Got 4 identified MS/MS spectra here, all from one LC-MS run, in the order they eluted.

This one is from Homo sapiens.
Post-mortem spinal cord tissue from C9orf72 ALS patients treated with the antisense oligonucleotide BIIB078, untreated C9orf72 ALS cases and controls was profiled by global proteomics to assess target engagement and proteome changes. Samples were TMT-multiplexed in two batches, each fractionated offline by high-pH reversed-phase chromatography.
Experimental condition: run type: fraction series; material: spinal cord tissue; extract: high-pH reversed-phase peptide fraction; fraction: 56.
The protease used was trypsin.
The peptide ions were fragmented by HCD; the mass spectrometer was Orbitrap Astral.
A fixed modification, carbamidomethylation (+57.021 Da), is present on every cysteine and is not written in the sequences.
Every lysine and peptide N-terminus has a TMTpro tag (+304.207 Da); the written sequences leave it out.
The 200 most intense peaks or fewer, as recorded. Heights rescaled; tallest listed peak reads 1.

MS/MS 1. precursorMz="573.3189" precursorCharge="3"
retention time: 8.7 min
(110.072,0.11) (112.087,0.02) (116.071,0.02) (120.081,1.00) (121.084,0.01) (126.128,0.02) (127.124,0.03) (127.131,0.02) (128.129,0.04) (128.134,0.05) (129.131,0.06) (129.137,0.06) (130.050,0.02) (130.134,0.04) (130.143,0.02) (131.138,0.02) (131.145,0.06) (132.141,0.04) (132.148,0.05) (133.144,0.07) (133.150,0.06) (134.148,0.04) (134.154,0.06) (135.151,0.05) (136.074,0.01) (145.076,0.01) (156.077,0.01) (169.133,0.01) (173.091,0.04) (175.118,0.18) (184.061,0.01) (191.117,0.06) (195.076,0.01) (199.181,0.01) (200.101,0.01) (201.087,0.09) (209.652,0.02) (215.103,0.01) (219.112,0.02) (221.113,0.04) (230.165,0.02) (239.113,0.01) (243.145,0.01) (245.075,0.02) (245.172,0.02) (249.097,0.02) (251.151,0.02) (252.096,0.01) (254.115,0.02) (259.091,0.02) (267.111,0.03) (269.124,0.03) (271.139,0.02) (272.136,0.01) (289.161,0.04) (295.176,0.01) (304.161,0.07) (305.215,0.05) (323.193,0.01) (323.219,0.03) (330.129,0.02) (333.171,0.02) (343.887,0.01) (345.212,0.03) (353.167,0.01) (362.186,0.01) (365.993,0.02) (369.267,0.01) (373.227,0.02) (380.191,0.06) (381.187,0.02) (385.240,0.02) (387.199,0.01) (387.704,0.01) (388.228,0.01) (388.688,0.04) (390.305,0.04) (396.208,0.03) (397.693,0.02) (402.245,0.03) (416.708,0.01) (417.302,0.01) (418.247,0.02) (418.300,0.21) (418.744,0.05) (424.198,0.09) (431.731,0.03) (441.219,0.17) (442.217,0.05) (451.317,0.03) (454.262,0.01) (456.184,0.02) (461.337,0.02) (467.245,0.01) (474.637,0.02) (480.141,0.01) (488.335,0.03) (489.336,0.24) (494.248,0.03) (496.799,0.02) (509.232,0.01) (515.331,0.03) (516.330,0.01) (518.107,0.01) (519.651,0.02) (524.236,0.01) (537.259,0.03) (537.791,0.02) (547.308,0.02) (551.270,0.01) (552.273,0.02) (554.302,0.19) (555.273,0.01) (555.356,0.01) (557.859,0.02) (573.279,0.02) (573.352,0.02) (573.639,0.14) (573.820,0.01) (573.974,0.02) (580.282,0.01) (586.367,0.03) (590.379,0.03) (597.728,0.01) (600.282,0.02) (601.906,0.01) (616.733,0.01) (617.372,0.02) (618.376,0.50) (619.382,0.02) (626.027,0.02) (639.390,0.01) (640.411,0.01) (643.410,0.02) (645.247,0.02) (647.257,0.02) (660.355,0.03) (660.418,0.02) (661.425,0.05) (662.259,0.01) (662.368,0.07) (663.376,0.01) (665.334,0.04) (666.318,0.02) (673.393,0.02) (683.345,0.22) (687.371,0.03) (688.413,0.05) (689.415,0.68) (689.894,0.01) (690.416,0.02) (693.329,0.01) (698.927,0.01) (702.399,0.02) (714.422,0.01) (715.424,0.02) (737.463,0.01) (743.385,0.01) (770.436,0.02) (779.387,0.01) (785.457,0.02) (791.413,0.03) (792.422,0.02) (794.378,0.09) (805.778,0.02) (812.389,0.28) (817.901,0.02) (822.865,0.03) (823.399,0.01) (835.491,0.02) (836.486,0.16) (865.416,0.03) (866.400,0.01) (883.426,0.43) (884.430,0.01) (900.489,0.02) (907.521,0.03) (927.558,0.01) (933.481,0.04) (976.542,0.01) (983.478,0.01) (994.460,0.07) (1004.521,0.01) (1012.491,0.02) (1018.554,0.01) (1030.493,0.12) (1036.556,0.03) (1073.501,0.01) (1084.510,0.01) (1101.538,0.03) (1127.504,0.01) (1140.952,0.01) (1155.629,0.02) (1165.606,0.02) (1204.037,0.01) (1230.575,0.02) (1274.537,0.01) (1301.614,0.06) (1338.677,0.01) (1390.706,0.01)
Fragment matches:
b1 418.300
y1 175.118
tag reporter 133.144
b3 662.368
tag reporter 129.137
tag reporter 133.150
tag reporter 131.145
tag reporter 134.154
tag reporter 129.131
tag reporter 128.134
tag ion 305.215
tag reporter 132.148
tag reporter 135.151
tag reporter 132.141
y3 289.161
tag reporter 128.129
a1 390.305
tag reporter 134.148
b6 933.481
tag reporter 130.134
y4 402.245
b4 791.413
tag reporter 127.124
y5 515.331
y6 586.367
b4 isotope 792.422
y8 785.457
tag reporter 131.138
tag reporter 127.131
tag reporter 126.128
tag reporter 130.143
R-NH3 immonium 112.087
y7 714.422
y5 isotope 516.330
b3 isotope 663.376
b7 1004.521
y3-NH3 272.136
Ranked matches:
1) LEDEAAAQALIGGR	90%
Mods: only the fixed ones | Calculated mass: 1716.9331 Da | Protein match: Protein disulfide-isomerase A2 (PDIA2, Q13087) | Order not shown by the fragments: E2-D3

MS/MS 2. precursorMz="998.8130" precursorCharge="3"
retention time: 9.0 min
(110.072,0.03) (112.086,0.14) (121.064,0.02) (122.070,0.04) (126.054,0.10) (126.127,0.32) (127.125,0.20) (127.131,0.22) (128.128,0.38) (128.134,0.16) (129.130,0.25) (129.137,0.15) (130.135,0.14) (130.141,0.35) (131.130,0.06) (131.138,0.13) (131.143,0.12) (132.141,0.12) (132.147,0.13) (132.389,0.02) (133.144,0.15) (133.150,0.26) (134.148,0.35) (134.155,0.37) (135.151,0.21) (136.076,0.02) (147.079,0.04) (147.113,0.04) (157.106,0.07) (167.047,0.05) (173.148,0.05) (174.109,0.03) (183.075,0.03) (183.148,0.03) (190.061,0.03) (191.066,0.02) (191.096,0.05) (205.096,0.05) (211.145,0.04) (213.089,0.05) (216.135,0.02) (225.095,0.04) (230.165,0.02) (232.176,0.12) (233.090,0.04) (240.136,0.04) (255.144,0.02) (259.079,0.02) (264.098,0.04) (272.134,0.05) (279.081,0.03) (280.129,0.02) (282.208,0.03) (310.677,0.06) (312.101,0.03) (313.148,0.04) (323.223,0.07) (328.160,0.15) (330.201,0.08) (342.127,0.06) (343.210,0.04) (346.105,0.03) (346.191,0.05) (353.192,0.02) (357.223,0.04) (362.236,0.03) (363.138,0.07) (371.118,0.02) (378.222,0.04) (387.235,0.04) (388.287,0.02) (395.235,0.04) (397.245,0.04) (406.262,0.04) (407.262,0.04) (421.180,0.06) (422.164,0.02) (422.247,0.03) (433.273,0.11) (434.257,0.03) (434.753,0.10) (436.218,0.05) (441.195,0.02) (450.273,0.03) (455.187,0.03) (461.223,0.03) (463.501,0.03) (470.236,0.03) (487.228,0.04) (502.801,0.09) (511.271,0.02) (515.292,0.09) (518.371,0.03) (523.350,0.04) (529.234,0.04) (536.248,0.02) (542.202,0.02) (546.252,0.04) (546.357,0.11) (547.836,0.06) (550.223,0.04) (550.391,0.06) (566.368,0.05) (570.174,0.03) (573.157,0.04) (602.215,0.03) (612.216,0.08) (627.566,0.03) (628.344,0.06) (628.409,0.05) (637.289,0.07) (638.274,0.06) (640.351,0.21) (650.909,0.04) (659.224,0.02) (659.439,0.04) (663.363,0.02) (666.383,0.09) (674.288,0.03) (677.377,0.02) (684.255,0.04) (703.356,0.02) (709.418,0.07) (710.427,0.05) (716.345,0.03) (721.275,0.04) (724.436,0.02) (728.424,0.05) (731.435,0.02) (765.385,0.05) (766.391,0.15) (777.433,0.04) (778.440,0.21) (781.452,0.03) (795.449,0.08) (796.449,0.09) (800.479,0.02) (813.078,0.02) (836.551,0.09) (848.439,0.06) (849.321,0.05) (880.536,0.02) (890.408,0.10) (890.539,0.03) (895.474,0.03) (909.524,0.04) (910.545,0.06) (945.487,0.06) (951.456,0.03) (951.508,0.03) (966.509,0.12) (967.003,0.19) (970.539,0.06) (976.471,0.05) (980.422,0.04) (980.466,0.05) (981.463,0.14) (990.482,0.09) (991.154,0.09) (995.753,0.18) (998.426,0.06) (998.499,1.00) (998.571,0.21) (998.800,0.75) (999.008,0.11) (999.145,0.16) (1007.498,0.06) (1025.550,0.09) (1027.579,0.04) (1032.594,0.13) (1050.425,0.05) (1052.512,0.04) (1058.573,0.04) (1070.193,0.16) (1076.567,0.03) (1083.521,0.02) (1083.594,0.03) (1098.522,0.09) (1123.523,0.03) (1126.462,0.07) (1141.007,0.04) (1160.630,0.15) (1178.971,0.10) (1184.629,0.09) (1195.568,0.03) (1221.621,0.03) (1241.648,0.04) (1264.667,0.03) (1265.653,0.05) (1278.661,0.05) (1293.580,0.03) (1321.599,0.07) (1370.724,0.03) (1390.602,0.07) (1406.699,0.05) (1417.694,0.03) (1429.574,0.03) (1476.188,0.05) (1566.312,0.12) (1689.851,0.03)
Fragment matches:
tag reporter 128.128
tag reporter 134.155
tag reporter 134.148
tag reporter 130.141
tag reporter 126.127
tag reporter 133.150
tag reporter 129.130
tag reporter 127.131
y6 640.351
b5-H2O 778.440
tag reporter 135.151
tag reporter 127.125
tag reporter 128.134
tag reporter 129.137
tag reporter 133.144
y9 981.463
R-NH3 immonium 112.086
tag reporter 130.135
tag reporter 132.147
tag reporter 131.138
tag reporter 131.143
tag reporter 132.141
b3 546.357
b2 433.273
b5 796.449
b4 709.418
b4 isotope 710.427
y3 343.210
b6 909.524
a3 518.371
b1 362.236
Y immonium 136.076
y2-NH3 255.144
Ranked matches:
1) GAIYSIPIM(ox)EDGGGGSSTPEDPAEAPR	90%
Mods: oxidation on M9 | Calculated mass: 2993.4249 Da | Protein match: Brevican core protein (BCAN, Q96GW7) | Order not shown by the fragments: P7-T18, P19-D21, P22-E24, A25-R27

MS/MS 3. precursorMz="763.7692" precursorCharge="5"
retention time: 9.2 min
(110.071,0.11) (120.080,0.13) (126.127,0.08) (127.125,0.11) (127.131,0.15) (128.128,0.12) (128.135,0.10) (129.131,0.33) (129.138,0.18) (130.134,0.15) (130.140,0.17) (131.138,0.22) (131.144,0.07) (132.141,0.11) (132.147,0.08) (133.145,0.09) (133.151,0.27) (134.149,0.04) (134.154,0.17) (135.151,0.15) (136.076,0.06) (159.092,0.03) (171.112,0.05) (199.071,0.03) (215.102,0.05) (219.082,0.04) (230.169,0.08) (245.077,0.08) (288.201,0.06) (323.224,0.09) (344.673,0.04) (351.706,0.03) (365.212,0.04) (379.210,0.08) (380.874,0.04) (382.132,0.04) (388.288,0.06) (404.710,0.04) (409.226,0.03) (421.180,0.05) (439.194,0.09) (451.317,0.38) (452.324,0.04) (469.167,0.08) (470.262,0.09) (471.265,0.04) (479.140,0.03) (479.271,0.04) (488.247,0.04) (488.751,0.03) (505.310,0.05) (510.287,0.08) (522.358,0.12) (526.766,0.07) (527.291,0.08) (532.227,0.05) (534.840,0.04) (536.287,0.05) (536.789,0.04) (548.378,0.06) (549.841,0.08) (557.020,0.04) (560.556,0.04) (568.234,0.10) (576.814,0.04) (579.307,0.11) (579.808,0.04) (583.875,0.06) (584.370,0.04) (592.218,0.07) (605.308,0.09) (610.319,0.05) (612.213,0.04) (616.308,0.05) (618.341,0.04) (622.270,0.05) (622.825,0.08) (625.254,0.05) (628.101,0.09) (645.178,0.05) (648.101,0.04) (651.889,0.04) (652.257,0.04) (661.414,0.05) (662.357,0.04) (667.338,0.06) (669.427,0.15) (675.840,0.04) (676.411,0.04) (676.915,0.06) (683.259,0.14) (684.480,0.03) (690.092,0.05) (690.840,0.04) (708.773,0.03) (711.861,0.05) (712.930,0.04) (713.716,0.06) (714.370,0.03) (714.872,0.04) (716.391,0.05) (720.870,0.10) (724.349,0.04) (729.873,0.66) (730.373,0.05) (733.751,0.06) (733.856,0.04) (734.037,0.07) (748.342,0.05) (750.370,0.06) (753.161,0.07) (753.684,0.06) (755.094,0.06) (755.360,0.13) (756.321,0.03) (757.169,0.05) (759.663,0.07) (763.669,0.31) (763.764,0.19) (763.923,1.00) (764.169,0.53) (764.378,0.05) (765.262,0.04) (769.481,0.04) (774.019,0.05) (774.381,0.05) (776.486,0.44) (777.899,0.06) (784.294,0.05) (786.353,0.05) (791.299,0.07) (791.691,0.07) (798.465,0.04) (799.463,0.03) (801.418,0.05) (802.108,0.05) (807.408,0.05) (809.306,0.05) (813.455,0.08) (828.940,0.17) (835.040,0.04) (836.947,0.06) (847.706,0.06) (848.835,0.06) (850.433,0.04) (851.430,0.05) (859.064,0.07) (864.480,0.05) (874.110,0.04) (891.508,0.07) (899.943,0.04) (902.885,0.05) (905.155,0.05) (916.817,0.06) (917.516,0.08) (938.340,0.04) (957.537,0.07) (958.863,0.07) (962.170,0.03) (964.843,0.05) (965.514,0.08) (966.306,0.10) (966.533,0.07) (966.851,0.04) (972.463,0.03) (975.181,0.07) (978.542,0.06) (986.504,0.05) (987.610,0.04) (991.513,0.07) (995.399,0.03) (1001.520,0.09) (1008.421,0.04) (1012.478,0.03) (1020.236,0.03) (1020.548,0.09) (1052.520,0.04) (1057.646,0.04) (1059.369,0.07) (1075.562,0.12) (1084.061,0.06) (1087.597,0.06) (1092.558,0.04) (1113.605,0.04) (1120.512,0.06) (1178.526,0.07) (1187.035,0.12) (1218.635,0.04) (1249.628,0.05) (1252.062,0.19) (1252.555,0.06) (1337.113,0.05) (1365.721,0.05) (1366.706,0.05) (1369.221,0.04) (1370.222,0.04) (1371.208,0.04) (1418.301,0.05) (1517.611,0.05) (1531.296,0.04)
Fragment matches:
y1 451.317
tag reporter 129.131
tag reporter 133.151
tag reporter 131.138
p(5+) 763.764
tag reporter 129.138
tag reporter 130.140
tag reporter 134.154
tag reporter 127.131
y3 669.427
tag reporter 135.151
tag reporter 130.134
F immonium 120.080
tag reporter 128.128
y2 522.358
b18(2+) 1187.035
H immonium 110.071
tag reporter 132.141
tag reporter 127.125
tag reporter 128.135
tag reporter 133.145
b6-H2O(2+) 470.262
b4(2+) 379.210
tag reporter 126.127
b7-H2O(2+) 527.291
tag reporter 132.147
tag reporter 131.144
b18(3+) 791.691
b6 957.537
b18-NH3(2+) 1178.526
b17-H2O(2+) 1120.512
b7(2+) 536.287
b8(2+) 616.308
b11-NH3(2+) 774.381
b10-H2O(2+) 724.349
y4 798.465
b13(2+) 899.943
b7(2+) isotope 536.789
y1 isotope 452.324
tag reporter 134.149
b6(2+) 479.271
y4 isotope 799.463
b15-H2O(2+) 1012.478
Ranked matches:
1) HSVEVTNCFSVPHNESEDEVAVDMEFAK	90%
Mods: only the fixed ones | Calculated mass: 3813.8111 Da | Protein match: Eukaryotic translation initiation factor 3 subunit F (EIF3F, O00303) | Order not shown by the fragments: H1-E4, V5-T6, F9-H13, N14-D18, E19-M24

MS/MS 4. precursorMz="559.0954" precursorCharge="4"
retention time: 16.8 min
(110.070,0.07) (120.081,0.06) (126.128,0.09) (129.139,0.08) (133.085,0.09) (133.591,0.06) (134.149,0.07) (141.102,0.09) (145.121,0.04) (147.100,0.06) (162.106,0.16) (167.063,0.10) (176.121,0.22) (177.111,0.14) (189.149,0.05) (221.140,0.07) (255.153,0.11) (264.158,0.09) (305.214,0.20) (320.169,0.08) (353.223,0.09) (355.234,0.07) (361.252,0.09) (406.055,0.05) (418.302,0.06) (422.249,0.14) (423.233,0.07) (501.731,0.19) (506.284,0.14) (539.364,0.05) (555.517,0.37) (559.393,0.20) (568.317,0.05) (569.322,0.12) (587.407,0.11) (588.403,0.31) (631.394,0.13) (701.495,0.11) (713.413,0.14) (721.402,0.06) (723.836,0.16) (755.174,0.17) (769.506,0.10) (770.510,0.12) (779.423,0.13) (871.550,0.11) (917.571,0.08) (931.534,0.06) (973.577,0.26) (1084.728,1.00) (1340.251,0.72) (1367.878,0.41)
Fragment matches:
b3 588.403
tag ion 305.214
b5-H2O 770.510
b4 701.495
tag reporter 126.128
b6 917.571
tag reporter 129.139
tag reporter 134.149
y8-NH3 721.402
b1 418.302
Ranked matches:
1) LVALSEPALALLGLGAPPAR	90%
Mods: only the fixed ones | Calculated mass: 2232.3530 Da | Protein match: Protein adenylyltransferase SelO, mitochondrial (SELENOO, Q9BVL4) | Order not shown by the fragments: V2-A3, S5-E6, P7-R20